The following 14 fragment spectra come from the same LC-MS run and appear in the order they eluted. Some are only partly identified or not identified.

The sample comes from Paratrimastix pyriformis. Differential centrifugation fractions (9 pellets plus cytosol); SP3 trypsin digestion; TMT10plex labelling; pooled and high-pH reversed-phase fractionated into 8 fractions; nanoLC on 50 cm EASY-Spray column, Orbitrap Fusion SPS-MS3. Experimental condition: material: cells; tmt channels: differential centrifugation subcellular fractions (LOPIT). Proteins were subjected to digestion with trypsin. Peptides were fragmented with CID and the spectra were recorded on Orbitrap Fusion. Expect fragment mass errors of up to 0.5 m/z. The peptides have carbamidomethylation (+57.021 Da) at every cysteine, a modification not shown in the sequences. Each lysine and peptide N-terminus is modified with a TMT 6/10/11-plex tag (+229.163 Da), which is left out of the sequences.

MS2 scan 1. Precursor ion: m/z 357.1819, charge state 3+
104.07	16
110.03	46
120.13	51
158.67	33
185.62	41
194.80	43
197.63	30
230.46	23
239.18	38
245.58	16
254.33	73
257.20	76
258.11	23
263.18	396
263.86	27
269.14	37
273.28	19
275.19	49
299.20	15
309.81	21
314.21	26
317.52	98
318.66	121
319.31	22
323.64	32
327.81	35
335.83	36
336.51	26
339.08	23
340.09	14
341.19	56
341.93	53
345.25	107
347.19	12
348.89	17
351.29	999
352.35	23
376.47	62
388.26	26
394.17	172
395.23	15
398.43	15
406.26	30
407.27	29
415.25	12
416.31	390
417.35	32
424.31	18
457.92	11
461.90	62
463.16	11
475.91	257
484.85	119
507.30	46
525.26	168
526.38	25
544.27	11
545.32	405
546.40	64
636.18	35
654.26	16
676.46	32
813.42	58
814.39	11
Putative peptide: SVEMHHT (0.99)
Modified residues: only the fixed ones; Matched intensity: 73%; Bond coverage: 5 of 6; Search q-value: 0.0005
Peak identities: 120.13 is y1+; 257.20 is y2+; 394.17 is y3+; 197.63 is y3++; 525.26 is y4+; 263.18 is y4++; 654.26 is y5+; 327.81 is y5++; 416.31 is b2+; 545.32 is b3+; 676.46 is b4+; 813.42 is b5+; 475.91 is b6++; 317.52 is b6+++; 239.18 is y2-H2O+; 318.66 is y5-H2O++; 388.26 is a2+; 351.29 is p-H2O+++; 110.03 is imm(H); 395.23 is y3+ M+1; 417.35 is b2+ M+1; 526.38 is y4+ M+1; 546.40 is b3+ M+1; 814.39 is b5+ M+1

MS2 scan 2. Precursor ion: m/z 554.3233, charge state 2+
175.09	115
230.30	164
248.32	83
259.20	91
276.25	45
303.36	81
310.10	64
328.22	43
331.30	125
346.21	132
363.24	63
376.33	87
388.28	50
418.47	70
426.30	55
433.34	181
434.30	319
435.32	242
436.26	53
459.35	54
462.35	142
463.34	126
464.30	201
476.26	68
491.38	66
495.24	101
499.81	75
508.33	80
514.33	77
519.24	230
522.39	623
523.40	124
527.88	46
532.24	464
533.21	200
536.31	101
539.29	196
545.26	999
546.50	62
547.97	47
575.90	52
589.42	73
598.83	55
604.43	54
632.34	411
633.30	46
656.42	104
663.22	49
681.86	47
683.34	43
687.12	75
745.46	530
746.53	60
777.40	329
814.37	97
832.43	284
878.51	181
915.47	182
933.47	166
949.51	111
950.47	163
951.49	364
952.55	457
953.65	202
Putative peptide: TGMILSTR (0.99)
Modified residues: only the fixed ones; Matched intensity: 41%; Bond coverage: 7 of 7; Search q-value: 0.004
Peak identities: 175.09 is y1+; 276.25 is y2+; 363.24 is y3+; 476.26 is y4+; 589.42 is y5+; 777.40 is y7+; 331.30 is b1+; 388.28 is b2+; 519.24 is b3+; 632.34 is b4+; 745.46 is b5+; 832.43 is b6+; 933.47 is b7+; 259.20 is y2-NH3+; 346.21 is y3-NH3+; 814.37 is b6-H2O+; 915.47 is b7-H2O+; 491.38 is a3+; 604.43 is a4+; 545.26 is p-H2O++; 633.30 is b4+ M+1; 746.53 is b5+ M+1

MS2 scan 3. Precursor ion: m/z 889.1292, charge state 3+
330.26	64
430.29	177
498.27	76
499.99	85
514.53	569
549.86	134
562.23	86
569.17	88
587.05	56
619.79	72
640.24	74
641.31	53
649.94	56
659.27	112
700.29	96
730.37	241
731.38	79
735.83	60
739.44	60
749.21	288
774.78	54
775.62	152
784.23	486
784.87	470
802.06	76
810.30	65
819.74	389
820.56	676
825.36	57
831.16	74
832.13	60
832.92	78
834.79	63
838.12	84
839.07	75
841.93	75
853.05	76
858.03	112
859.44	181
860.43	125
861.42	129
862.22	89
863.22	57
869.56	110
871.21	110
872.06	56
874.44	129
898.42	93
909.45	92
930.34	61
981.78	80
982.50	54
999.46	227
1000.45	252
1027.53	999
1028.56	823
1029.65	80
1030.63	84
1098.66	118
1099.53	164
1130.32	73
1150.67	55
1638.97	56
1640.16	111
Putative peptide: AAASEAPATPAAEEAAPAPAEGEK (0.90)
Modified residues: only the fixed ones; Matched intensity: 53%; Bond coverage: 11 of 23; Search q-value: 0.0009
Peak identities: 562.23 is y3+; 859.44 is y6+; 430.29 is y6++; 930.34 is y7+; 1027.53 is y8+; 514.53 is y8++; 1098.66 is y9+; 549.86 is y9++; 649.94 is y11++; 659.27 is b5+; 730.37 is b6+; 898.42 is b8+; 999.46 is b9+; 619.79 is b12++; 784.23 is b15++; 1638.97 is b16+; 819.74 is b16++; 982.50 is b9-NH3+; 775.62 is b15-H2O++; 731.38 is b6+ M+1; 860.43 is y6+ M+1; 1028.56 is y8+ M+1

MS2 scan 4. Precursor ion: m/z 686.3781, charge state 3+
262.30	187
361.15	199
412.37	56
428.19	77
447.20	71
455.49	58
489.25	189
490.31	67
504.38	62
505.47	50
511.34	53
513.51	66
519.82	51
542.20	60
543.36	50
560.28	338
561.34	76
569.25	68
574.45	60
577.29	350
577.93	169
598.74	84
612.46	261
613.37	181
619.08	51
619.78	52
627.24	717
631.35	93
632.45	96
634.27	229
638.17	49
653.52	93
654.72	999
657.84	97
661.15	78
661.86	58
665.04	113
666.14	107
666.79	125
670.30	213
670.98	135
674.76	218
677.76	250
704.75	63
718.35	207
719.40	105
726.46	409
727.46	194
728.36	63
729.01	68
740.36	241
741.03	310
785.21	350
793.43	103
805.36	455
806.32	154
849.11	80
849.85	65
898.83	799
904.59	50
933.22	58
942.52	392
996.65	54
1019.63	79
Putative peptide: VIAVNPSQDVSSAAQVSR (0.99)
Modified residues: only the fixed ones; Matched intensity: 54%; Bond coverage: 12 of 17; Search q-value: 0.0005
Peak identities: 361.15 is y3+; 489.25 is y4+; 560.28 is y5+; 631.35 is y6+; 718.35 is y7+; 805.36 is y8+; 904.59 is y9+; 1019.63 is y10+; 574.45 is y11++; 666.79 is y13++; 612.46 is b4+; 726.46 is b5+; 577.29 is b9++; 627.24 is b10++; 670.30 is b11++; 785.21 is b14++; 849.11 is b15++; 898.83 is b16++; 542.20 is y5-H2O+; 740.36 is b13-H2O++; 490.31 is y4+ M+1; 561.34 is y5+ M+1; 719.40 is y7+ M+1; 727.46 is b5+ M+1; 806.32 is y8+ M+1

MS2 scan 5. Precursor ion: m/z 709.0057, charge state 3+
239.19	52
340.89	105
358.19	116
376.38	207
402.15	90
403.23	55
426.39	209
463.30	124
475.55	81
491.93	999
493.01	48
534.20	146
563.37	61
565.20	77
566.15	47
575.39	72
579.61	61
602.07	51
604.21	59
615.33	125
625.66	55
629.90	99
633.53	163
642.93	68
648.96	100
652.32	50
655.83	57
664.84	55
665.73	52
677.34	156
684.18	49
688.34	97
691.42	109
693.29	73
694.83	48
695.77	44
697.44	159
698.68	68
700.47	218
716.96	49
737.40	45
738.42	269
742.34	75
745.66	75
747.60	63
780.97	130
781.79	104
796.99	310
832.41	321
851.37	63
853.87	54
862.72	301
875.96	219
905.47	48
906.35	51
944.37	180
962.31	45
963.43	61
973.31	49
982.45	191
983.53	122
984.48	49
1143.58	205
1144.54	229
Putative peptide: GAPPQGNMPPQQGAYYGY (0.90)
Modified residues: only the fixed ones; Matched intensity: 40%; Bond coverage: 9 of 17; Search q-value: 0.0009
Peak identities: 239.19 is y2+; 402.15 is y3+; 565.20 is y4+; 693.29 is y6+; 1143.58 is y10+; 358.19 is b2+; 340.89 is b5++; 737.40 is b6+; 851.37 is b7+; 426.39 is b7++; 982.45 is b8+; 491.93 is b8++; 716.96 is b12++; 780.97 is b14++; 862.72 is b15++; 944.37 is b16++; 534.20 is b4-H2O+; 983.53 is b8+ M+1

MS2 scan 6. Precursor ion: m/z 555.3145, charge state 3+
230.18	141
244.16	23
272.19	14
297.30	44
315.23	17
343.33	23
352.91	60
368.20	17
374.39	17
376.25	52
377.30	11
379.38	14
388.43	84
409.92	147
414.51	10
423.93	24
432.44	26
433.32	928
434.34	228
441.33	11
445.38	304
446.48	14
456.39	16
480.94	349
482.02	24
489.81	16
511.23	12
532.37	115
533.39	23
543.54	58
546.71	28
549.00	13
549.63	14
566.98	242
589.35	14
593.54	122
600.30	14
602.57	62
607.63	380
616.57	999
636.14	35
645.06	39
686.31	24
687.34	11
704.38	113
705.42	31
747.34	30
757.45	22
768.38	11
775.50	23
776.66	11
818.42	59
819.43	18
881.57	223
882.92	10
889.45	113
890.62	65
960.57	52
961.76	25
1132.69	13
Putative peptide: IICMAAAN[Deamidated]GVGK (0.99)
Modified residues: deamidation on N8; Matched intensity: 81%; Bond coverage: 8 of 11; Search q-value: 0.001
Peak identities: 376.25 is y1+; 433.32 is y2+; 532.37 is y3+; 704.38 is y5+; 352.91 is y5++; 775.50 is y6+; 388.43 is y6++; 423.93 is y7++; 343.33 is b1+; 747.34 is b4+; 818.42 is b5+; 409.92 is b5++; 889.45 is b6+; 445.38 is b6++; 960.57 is b7+; 480.94 is b7++; 566.98 is b9++; 616.57 is b10++; 645.06 is b11++; 686.31 is y5-H2O+; 607.63 is b10-H2O++; 377.30 is y1+ M+1; 434.34 is y2+ M+1; 533.39 is y3+ M+1; 687.34 is y5-H2O+ M+1; 705.42 is y5+ M+1; 776.66 is y6+ M+1; 819.43 is b5+ M+1; 890.62 is b6+ M+1; 961.76 is b7+ M+1

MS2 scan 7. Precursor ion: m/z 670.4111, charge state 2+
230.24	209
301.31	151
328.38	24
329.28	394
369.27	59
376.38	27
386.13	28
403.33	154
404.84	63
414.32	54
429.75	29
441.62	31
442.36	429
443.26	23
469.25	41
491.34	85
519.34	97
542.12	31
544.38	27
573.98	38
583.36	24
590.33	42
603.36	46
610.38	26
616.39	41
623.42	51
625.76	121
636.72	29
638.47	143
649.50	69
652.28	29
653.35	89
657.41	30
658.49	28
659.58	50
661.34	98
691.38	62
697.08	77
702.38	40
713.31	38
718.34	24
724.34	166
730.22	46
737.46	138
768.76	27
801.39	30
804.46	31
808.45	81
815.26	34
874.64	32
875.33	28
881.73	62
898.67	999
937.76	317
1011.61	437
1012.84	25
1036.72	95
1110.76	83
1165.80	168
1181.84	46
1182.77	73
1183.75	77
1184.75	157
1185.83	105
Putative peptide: VLPVVAEVER (0.99)
Modified residues: only the fixed ones; Matched intensity: 60%; Bond coverage: 9 of 9; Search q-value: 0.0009
Peak identities: 403.33 is y3+; 603.36 is y5+; 702.38 is y6+; 801.39 is y7+; 898.67 is y8+; 1011.61 is y9+; 329.28 is b1+; 442.36 is b2+; 638.47 is b4+; 737.46 is b5+; 808.45 is b6+; 937.76 is b7+; 1036.72 is b8+; 1165.80 is b9+; 301.31 is a1+; 414.32 is a2+; 610.38 is a4+; 661.34 is p-H2O++; 443.26 is b2+ M+1

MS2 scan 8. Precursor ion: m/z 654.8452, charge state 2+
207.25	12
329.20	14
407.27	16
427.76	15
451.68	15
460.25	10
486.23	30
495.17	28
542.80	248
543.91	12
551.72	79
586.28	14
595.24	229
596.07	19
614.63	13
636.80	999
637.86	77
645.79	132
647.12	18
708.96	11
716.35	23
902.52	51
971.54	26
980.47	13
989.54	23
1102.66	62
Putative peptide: VMAGGAWSLST (0.90)
Modified residues: only the fixed ones; Matched intensity: 15%; Bond coverage: 4 of 10; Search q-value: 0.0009
Peak identities: 407.27 is y4+; 716.35 is b6+; 902.52 is b7+; 989.54 is b8+; 1102.66 is b9+; 971.54 is b8-H2O+; 645.79 is p-H2O++

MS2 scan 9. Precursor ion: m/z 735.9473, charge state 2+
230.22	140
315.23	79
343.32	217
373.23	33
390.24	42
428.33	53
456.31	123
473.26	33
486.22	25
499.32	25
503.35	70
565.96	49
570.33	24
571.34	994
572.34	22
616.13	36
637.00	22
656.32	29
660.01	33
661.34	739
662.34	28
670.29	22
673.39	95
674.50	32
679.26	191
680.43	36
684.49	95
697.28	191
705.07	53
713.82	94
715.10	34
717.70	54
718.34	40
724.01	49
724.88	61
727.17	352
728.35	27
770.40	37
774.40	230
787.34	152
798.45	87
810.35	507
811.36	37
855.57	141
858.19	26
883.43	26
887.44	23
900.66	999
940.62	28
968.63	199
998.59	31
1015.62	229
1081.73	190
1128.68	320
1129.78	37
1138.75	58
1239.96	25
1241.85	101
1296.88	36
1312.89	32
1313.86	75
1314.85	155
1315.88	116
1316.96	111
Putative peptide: LLDINGLLGTGR (0.99)
Modified residues: only the fixed ones; Matched intensity: 56%; Bond coverage: 10 of 11; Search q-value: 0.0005
Peak identities: 390.24 is y4+; 503.35 is y5+; 673.39 is y7+; 787.34 is y8+; 900.66 is y9+; 1015.62 is y10+; 1128.68 is y11+; 343.32 is b1+; 456.31 is b2+; 571.34 is b3+; 684.49 is b4+; 798.45 is b5+; 855.57 is b6+; 968.63 is b7+; 1081.73 is b8+; 1138.75 is b9+; 1296.88 is b11+; 373.23 is y4-NH3+; 486.22 is y5-NH3+; 998.59 is y10-NH3+; 428.33 is a2+; 940.62 is a7+; 727.17 is p-H2O++; 572.34 is b3+ M+1; 674.50 is y7+ M+1; 1129.78 is y11+ M+1

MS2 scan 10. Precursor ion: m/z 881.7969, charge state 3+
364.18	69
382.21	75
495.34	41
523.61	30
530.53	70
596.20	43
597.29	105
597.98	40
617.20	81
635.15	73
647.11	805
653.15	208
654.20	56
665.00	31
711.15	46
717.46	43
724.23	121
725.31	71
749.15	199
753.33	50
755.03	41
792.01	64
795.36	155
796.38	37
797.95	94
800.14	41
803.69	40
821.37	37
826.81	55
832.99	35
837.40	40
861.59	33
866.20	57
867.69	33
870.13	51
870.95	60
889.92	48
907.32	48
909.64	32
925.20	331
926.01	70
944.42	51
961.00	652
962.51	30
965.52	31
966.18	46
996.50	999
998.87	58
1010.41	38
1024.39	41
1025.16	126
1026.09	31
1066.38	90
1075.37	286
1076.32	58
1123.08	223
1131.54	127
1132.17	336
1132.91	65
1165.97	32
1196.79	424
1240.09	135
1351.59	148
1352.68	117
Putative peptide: LLPGVTVHFVPDCLAAAGTIESM[Oxidation] (0.99)
Modified residues: oxidation on M23; Matched intensity: 64%; Bond coverage: 11 of 22; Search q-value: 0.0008
Peak identities: 382.21 is y3+; 495.34 is y4+; 596.20 is y5+; 653.15 is y6+; 724.23 is y7+; 795.36 is y8+; 1351.59 is y13+; 909.64 is b7+; 597.29 is b9++; 647.11 is b10++; 832.99 is b13++; 925.20 is b15++; 961.00 is b16++; 996.50 is b17++; 1075.37 is b19++; 1131.54 is b20++; 1240.09 is b22++; 364.18 is y3-H2O+; 1066.38 is b19-H2O++; 1123.08 is b20-H2O++ or b20-NH3++; 654.20 is y6+ M+1; 725.31 is y7+ M+1; 796.38 is y8+ M+1; 1352.68 is y13+ M+1

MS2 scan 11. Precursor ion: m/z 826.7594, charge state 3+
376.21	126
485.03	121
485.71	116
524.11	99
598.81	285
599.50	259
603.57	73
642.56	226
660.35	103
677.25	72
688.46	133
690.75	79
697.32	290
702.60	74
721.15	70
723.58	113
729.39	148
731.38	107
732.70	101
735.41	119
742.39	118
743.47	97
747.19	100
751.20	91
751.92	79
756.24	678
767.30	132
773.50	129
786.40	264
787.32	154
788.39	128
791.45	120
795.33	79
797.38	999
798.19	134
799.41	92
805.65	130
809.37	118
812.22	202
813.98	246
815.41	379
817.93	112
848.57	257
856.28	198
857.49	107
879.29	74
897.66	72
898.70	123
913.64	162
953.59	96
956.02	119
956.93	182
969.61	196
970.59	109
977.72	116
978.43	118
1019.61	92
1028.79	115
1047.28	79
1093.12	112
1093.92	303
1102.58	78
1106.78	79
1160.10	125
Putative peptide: ATGGQVLLNLSNLEGEETFDAA (0.60); or another sequence or form (0.40)
Peak identities: 524.11 is y5+; 969.61 is b8+; 642.56 is b11++; 756.24 is b13++; 913.64 is b16++; 1028.79 is b18++; 970.59 is b8+ M+1

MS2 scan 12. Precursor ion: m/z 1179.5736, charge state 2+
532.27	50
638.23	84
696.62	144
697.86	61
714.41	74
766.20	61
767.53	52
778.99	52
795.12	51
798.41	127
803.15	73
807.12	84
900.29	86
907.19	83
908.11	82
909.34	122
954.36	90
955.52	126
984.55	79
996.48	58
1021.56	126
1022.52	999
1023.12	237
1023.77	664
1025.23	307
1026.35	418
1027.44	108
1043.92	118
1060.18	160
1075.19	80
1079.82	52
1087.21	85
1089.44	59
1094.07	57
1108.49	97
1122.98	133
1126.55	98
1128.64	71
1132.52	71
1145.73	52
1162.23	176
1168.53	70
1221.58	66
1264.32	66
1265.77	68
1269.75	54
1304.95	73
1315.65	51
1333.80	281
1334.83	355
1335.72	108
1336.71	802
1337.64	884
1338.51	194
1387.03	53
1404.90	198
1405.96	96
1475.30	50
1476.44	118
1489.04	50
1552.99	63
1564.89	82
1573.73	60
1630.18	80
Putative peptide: ESSYVNIPTIAFCDTDSPL (0.90)
Modified residues: only the fixed ones; Matched intensity: 34%; Bond coverage: 7 of 18; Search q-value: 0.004
Peak identities: 532.27 is y5+; 807.12 is y7+; 954.36 is y8+; 1025.23 is y9+; 1336.71 is y12+; 696.62 is b4+; 909.34 is b6+; 1022.52 is b7+; 1333.80 is b10+; 1404.90 is b11+; 1221.58 is y11-H2O+; 1315.65 is b10-H2O+; 767.53 is a5+; 1405.96 is b11+ M+1

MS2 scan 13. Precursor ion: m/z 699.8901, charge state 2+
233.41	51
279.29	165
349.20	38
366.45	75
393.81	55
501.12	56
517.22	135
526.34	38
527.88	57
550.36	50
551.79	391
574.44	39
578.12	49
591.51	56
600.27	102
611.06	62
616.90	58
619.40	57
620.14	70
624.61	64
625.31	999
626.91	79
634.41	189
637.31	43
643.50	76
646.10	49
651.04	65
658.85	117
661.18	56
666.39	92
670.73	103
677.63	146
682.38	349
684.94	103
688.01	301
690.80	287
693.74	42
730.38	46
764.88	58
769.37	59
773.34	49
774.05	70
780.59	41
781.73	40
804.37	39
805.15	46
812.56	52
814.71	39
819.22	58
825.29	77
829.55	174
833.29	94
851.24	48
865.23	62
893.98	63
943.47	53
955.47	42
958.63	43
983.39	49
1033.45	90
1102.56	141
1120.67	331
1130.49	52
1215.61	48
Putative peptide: IIYADDLSFL (0.80); or another sequence or form (0.20)
Peak identities: 279.29 is y2+; 366.45 is y3+; 780.59 is y7+; 943.47 is y8+; 619.40 is b3+; 1033.45 is b7+; 1120.67 is b8+; 1102.56 is b8-H2O+; 591.51 is a3+

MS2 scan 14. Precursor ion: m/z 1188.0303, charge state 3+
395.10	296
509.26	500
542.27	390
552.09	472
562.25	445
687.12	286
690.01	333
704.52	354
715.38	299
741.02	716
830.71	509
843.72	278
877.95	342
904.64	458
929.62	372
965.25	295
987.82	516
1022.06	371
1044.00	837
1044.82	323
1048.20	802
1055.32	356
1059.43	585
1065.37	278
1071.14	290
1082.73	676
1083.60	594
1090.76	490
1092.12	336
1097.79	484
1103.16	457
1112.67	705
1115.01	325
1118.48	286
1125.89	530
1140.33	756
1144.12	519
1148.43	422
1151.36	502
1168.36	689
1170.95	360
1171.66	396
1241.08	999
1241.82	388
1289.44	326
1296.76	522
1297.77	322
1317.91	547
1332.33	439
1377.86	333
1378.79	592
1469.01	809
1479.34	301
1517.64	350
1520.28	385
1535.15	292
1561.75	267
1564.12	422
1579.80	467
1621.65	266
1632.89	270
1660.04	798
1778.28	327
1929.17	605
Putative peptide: GLGLNTALLPTPVGVPTAPGQPPSLLQNIGLGLR at M+1 (0.50); or another sequence or form (0.50)
Peak identities: 1660.04 is y16+; 830.71 is y16++; 1929.17 is y19+; 965.25 is y19++; 1296.76 is y26++; 1082.73 is b9+; 1632.89 is b15+; 1377.86 is y13+ or b12+